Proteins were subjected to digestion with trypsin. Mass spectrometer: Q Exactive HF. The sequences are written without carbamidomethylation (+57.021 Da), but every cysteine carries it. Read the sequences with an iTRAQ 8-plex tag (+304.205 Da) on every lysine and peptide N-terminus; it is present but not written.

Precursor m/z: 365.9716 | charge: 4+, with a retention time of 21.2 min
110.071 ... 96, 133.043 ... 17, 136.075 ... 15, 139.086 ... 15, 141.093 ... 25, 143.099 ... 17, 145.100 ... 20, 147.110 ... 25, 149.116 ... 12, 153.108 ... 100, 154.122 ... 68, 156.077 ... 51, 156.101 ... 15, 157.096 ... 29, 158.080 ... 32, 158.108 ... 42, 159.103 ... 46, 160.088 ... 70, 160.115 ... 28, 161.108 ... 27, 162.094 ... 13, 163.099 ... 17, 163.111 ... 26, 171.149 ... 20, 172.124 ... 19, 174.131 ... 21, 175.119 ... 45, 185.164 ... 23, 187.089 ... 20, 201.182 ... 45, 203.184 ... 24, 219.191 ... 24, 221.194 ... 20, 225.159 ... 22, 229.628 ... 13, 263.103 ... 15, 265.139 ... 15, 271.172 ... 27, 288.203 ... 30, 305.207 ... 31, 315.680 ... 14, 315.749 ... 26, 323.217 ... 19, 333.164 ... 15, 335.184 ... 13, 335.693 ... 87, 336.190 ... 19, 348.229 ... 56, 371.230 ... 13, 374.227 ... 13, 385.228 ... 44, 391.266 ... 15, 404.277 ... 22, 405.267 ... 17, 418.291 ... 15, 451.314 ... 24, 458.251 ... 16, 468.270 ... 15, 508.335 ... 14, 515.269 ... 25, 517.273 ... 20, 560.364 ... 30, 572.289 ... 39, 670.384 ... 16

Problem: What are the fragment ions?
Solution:
110.071 → immonium H
335.693 → b3 2+
385.228 → b4 2+
271.172 → b2 2+
451.314 → y1
404.277 → b1
670.384 → b3
468.270 → b6-H2O 2+
508.335 → y2

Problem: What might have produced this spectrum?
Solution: VHEVPSGK
Confidence: high

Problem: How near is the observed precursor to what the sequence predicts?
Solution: m/z calculated: 365.9725. Resulting error: -2.4 ppm.

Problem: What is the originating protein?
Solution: 1-Cys peroxiredoxin (C7M84_018764, A0A423SGR7), residues 202 to 209; the same sequence is also encoded elsewhere (other genes: 1).

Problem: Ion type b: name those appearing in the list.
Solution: b1, b2, b3 and b4.